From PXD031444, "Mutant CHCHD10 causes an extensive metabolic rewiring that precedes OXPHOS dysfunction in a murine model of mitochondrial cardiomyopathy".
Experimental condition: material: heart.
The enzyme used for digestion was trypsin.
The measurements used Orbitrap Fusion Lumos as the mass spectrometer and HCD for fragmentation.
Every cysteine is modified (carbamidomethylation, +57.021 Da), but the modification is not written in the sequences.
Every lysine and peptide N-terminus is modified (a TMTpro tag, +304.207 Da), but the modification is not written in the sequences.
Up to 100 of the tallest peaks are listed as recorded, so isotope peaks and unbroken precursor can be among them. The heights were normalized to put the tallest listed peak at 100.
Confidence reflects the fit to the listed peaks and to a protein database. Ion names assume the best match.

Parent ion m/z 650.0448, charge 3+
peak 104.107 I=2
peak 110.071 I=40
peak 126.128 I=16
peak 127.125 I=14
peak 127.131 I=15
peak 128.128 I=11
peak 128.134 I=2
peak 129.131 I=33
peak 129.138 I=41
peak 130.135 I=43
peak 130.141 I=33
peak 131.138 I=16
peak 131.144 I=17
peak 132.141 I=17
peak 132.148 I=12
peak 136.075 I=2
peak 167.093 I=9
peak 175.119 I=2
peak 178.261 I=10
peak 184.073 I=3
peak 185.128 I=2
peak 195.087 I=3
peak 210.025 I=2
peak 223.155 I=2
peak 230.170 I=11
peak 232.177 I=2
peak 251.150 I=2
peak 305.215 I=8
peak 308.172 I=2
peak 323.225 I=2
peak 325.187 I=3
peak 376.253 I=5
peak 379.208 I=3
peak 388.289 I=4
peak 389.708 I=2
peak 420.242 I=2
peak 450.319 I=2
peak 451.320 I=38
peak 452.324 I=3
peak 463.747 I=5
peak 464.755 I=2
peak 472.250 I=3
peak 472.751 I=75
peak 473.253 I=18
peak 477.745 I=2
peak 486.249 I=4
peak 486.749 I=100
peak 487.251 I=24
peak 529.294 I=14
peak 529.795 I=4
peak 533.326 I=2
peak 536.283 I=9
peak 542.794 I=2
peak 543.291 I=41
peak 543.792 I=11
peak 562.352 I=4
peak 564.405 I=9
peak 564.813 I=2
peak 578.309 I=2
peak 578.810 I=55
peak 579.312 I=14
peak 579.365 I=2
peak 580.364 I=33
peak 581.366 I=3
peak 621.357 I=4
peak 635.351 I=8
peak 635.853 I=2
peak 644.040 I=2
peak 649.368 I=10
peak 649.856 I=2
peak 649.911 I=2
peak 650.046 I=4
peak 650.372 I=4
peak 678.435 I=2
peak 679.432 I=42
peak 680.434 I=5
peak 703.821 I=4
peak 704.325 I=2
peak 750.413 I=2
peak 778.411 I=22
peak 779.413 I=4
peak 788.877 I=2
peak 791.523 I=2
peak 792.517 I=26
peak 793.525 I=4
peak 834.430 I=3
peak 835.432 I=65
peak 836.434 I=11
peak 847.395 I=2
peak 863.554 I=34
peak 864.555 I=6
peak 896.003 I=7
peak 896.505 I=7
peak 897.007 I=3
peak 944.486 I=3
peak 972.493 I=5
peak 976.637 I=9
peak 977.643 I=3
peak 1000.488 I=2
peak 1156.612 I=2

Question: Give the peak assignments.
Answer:
* 451.320 = y1
* 580.364 = y2
* 679.432 = y3
* 792.517 = y4
* 863.554 = y5
* 976.637 = y6
* 376.253 = b1
* 536.283 = b2
* 778.411 = b4
* 835.432 = b5
* 972.493 = b6
* 486.749 = b6²⁺
* 543.291 = b7²⁺
* 1156.612 = b8
* 578.810 = b8²⁺
* 635.351 = b9²⁺
* 562.352 = y2-H2O
* 477.745 = b6-H2O²⁺
* 750.413 = a4
* 644.040 = p-H2O³⁺
* 650.046 = p³⁺
* 167.093 = internal-GH-CO
* 185.128 = internal-LA
* 195.087 = internal-GH
* 223.155 = internal-HL-CO
* 251.150 = internal-HL
* 308.172 = internal-GHL
* 379.208 = internal-GHLA
* 110.071 = immonium H
* 305.215 = whole tag
* 126.128 = reporter
* 127.125 = reporter
* 127.131 = reporter
* 128.128 = reporter
* 128.134 = reporter
* 129.131 = reporter
* 129.138 = reporter
* 130.135 = reporter
* 130.141 = reporter
* 131.138 = reporter
* 131.144 = reporter
* 132.141 = reporter
* 132.148 = reporter
* 452.324 = y1 M+1
* 487.251 = b6²⁺ M+1
* 543.792 = b7²⁺ M+1
* 579.312 = b8²⁺ M+1
* 581.366 = y2 M+1
* 635.853 = b9²⁺ M+1
* 680.434 = y3 M+1
* 779.413 = b4 M+1
* 793.525 = y4 M+1
* 836.434 = b5 M+1
* 864.555 = y5 M+1
* 977.643 = y6 M+1

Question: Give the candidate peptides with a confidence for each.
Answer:
- ACLEGHLAIVEK (99%)

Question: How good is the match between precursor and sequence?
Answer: Calculated m/z 650.0442 implies an error of +0.9 ppm.

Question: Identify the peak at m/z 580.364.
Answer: For m/z 580.364, the assignment is y2: the last 2 residues (EK), charge 1+.

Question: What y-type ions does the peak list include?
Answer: y1, y2, y3, y4, y5 and y6.

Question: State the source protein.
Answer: Ankyrin repeat domain-containing protein 1 (Ankrd1, Q9CR42), residues 160 to 171.